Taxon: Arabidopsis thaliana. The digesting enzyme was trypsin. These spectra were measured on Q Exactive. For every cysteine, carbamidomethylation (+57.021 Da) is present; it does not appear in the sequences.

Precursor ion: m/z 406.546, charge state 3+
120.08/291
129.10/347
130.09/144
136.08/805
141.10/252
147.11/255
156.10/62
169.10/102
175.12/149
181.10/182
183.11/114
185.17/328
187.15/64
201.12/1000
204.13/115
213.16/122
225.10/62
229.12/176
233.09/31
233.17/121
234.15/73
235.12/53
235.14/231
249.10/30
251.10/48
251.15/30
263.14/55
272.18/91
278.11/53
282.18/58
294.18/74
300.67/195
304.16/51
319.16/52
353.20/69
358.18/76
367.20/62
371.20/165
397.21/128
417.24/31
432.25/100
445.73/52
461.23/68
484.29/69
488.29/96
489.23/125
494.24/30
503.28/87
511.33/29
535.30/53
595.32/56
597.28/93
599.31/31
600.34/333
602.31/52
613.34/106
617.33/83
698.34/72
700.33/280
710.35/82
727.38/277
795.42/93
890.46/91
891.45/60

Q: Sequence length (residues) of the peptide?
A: Peptide length = 10 residues.

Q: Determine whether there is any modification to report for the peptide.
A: No modification to report.

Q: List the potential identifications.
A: DLVYNELHSK - secure, 99%

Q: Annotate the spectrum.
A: 201.12: a2, 136.08: imm Y, 129.10: y1-18, 727.38: y6, 147.11: y1, 229.12: b2, 371.20: y3, 130.09: y1-17, 613.34: y5, 710.35: y6-17, 234.15: y2, 484.29: y4, 353.20: y3-18, 595.32: y5-18, 445.73: y7^2, 494.24: internal NELH